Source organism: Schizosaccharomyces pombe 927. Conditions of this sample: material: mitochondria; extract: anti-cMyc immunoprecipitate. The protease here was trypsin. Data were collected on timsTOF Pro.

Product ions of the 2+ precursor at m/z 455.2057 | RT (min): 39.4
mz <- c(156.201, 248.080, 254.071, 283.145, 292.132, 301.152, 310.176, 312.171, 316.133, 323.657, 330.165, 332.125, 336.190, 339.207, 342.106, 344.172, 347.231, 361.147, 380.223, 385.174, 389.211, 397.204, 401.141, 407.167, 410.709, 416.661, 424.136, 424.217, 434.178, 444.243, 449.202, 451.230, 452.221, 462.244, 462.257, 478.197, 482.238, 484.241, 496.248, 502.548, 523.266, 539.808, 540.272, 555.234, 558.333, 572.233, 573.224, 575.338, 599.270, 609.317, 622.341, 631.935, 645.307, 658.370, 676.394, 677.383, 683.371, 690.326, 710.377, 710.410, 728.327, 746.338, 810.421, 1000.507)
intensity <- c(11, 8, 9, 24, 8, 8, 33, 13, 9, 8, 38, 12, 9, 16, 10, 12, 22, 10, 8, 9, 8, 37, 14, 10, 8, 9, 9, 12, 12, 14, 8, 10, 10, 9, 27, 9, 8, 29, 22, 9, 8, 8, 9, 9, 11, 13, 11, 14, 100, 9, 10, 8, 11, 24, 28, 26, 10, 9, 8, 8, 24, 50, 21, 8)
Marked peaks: y2 at 310.176; y3 at 397.204; y4 at 484.241; y5 at 599.270; y6 at 746.338; y6-H2O at 728.327; a2 at 283.145
Possible identities:
  YFDSSYK (0.99)
PTMs: none
Formula: C43H56N8O14
Calculated monoisotopic mass: 908.3916 Da
Share of listed intensity explained: 30%
Bond coverage: 5 of 6
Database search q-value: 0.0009
Organism: Schizosaccharomyces pombe
Precursor neutral mass: 908.397 Da
Looks chimeric with: SM(+15.99)TIDLSK, 2+, precursor 455.73. Ions: y3 at 347.231; y4 at 462.257; y5 at 575.338; y6 at 676.394